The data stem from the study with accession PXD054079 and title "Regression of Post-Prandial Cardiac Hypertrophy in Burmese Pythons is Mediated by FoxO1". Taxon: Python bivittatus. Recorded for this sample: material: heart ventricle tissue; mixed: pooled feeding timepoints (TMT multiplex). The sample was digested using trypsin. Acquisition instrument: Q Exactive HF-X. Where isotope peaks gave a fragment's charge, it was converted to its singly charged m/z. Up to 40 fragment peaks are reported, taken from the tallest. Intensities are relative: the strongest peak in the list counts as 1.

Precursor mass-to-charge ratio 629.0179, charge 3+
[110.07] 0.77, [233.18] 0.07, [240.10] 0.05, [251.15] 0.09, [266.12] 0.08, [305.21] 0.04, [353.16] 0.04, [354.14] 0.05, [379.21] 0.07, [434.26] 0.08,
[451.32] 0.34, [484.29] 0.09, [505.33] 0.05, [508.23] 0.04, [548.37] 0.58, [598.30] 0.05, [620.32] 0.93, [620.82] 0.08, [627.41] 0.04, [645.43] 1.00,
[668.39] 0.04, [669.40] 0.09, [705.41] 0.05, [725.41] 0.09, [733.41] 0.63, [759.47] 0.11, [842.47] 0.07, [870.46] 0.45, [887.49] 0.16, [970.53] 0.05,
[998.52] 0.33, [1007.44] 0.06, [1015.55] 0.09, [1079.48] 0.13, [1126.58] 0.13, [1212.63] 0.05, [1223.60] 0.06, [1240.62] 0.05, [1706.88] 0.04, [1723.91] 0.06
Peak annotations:
- 451.32: y1 +K(+304.21)
- 548.37: y2 +P
- 645.43: y3 +P
- 759.47: y4 +N
- 434.26: b1 +(+304.21)-E
- 620.32: b3 +AD
- 733.41: b4 +I
- 870.46: b5 +H
- 998.52: b6 +Q
- 1126.58: b7 +Q
- 1240.62: b8 +N
- 620.82: b8^2
- 627.41: y3-18
- 1223.60: b8-17
- 705.41: a4
- 842.47: a5
- 970.53: a6
- 1212.63: a8
- 251.15: int. IH
- 266.12: int. HQ
- 379.21: int. IHQ
- 508.23: int. HQQN
- 110.07: H immonium
- 305.21: intact tag
Likeliest peptide: (+304.21)-EADIHQQNPPK(+304.21)
ID confidence: 0.99
Modifications: a TMTpro tag on the N-terminus and a TMTpro tag on K11; Error: -1.7 ppm; Cleavages seen: 9 of 10; Taxon: Python bivittatus; Residues whose order the peaks leave open: A2-D3